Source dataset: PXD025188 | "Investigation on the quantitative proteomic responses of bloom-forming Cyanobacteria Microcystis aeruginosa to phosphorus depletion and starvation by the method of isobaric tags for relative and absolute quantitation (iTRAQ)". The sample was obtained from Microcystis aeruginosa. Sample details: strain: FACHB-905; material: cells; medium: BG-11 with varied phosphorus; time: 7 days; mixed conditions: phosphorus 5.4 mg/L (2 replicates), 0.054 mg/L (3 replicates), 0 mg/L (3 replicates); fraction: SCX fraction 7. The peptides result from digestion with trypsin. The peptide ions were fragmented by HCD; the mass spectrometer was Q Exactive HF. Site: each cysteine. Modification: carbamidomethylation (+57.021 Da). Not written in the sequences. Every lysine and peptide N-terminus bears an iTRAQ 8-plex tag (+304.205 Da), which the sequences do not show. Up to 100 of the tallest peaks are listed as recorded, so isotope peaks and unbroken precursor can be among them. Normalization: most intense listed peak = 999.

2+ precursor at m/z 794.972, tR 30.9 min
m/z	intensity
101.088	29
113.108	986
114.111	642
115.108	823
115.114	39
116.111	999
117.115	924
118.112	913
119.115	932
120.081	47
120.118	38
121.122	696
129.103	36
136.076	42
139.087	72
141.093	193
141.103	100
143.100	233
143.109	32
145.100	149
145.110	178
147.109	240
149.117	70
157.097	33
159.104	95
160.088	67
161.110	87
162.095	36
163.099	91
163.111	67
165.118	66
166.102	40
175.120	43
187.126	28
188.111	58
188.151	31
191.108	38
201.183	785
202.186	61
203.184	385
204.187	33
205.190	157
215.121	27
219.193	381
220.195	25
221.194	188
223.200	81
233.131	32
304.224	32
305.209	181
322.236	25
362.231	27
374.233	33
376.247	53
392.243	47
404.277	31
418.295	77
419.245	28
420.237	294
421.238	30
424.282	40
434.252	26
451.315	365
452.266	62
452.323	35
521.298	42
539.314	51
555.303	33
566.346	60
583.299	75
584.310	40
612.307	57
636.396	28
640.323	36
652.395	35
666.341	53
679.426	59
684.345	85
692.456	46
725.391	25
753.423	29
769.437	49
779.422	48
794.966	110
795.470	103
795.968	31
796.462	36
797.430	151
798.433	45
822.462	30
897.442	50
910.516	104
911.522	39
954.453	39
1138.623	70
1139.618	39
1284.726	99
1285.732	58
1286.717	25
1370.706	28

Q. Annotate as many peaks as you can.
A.
113.108 → reporter ion
114.111 → reporter ion
115.108 → reporter ion
115.114 → reporter ion
116.111 → reporter ion
117.115 → reporter ion
118.112 → reporter ion
119.115 → reporter ion
120.118 → reporter ion
121.122 → reporter ion
136.076 → imm Y
305.209 → intact tag
392.243 → a(1)
420.237 → b(1)
421.238 → b(1) isotope
451.315 → y(1)
452.323 → y(1) isotope
555.303 → a(2)
566.346 → y(2)
583.299 → b(2)
666.341 → b(3)-H2O
679.426 → y(3)
684.345 → b(3)
769.437 → a(4)
779.422 → b(4)-H2O
794.966 → p++
795.470 → p++ isotope
795.968 → p++ 2nd isotope
797.430 → b(4)
798.433 → b(4) isotope
910.516 → b(5)
911.522 → b(5) isotope
1138.623 → b(7)
1139.618 → b(7) isotope

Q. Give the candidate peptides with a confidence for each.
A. DYTLIIDK (confidence 99%)

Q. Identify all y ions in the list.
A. y1, y2 and y3.